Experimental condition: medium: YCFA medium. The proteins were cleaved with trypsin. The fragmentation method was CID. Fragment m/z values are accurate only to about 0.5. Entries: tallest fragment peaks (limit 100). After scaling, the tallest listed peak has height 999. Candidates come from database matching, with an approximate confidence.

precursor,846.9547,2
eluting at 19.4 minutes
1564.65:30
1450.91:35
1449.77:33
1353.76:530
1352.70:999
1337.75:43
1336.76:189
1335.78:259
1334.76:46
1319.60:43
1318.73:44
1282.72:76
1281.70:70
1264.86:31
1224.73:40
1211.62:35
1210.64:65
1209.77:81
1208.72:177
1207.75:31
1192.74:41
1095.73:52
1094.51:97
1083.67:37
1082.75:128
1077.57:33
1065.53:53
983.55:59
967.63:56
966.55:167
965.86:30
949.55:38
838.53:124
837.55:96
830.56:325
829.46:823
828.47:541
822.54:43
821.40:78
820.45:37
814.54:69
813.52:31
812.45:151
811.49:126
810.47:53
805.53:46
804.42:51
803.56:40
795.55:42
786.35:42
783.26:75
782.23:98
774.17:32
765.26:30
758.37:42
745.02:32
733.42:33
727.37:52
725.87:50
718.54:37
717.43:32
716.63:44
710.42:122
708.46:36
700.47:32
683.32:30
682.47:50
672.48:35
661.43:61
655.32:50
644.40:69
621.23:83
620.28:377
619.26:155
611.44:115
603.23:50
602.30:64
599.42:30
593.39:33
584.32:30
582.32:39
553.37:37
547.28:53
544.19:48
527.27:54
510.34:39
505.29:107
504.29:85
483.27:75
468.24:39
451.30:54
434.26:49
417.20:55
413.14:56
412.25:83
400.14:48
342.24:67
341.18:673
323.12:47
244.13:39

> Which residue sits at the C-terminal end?
Lysine, symbol K.

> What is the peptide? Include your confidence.
1. KDIQNQQQVQAAPPK, probability 99%

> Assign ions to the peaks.
y_3	341.18
y_4	412.25
b_4-NH3	468.24
y_5	483.27
b_5-NH3	582.32
y_6-H2O	593.39
b_5	599.42
y_6	611.44
y_7 or b_6-NH3	710.42
b_6	727.37
y_8-NH3	821.40
y_8-NH3 13C	822.54
b_7-H2O	837.55
y_8	838.53
y_9-NH3	949.55
y_9	966.55
y_9 13C	967.63
b_8	983.55
b_9-NH3	1065.53
y_10-NH3	1077.57
b_9	1082.75
b_9 13C	1083.67
y_10	1094.51
b_10-H2O	1192.74
y_11	1208.72
y_11 13C	1209.77
b_11	1281.70
b_12-H2O	1334.76
b_12-NH3	1335.78
b_12	1352.70
b_12 13C	1353.76

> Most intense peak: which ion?
The ion at m/z 1352.70 is b_12, corresponding to the first 12 residues (KDIQNQQQVQAA), charge 1+.

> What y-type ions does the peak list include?
y3, y4, y5, y6, y8, y9, y10 and y11.

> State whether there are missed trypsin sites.
Missed after K1; count 1.